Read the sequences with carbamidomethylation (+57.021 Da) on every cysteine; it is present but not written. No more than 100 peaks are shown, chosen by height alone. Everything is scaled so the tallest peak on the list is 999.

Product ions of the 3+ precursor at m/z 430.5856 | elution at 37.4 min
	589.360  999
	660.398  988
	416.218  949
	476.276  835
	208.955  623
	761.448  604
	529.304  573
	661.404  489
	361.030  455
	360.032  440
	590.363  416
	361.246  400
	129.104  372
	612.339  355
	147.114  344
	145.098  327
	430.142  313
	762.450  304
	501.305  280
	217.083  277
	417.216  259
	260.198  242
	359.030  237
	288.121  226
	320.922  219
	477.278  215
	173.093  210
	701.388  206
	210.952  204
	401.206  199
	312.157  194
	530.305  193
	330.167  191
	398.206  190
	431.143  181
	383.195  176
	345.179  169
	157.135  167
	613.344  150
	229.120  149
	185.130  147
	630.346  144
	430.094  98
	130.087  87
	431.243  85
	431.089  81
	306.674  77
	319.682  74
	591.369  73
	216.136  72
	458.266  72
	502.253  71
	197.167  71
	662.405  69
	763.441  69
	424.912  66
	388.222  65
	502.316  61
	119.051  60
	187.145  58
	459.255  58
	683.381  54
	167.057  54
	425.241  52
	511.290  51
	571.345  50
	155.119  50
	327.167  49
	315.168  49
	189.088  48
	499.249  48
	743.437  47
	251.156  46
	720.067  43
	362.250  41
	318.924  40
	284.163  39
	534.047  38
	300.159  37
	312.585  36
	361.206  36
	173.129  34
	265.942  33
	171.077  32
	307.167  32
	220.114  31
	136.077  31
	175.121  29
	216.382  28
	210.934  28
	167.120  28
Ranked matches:
1. KSEAITALDTLK 99%
Molecular formula: C56H100N14O20; Explained intensity: 71%; Bond coverage: 10 of 11; Taxon: Homo sapiens; Residues whose order the peaks leave open: K1-S2
Ion assignments:
y1-H2O+: 129.104
y1-NH3+: 130.087
y1+: 147.114
internal AI-CO: 157.135
b3++: 173.093
internal AI: 185.130
internal SE-CO: 189.088
b2+: 216.136
internal SE: 217.083
internal LD: 229.120
y2+: 260.198
internal SEA: 288.121
internal ALD: 300.159
b6-H2O++: 306.674
b6-NH3++: 307.167
internal LDT-H2O: 312.157
b3-H2O+: 327.167
internal LDT: 330.167
b3+: 345.179
y3+: 361.246
y3+ isotope: 362.250
a4+: 388.222
b4-H2O+: 398.206
internal SEAI: 401.206
b4+: 416.218
precursor-NH3+++: 424.912
y4-H2O+: 458.266
y4+: 476.276
y4+ isotope: 477.278
a5+: 501.305
b5-H2O+: 511.290
b5+: 529.304
b5+ isotope: 530.305
y5-H2O+: 571.345
y5+: 589.360
y5+ isotope: 590.363
y5+ 2nd isotope: 591.369
b6-H2O+: 612.339
b6-H2O+ isotope: 613.344
b6+: 630.346
y6+: 660.398
y6+ isotope: 661.404
y6+ 2nd isotope: 662.405
b7-H2O+: 683.381
b7+: 701.388
y7-H2O+: 743.437
y7+: 761.448
y7+ isotope: 762.450

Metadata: Species sampled: Homo sapiens. MS2 fragmentation method: HCD.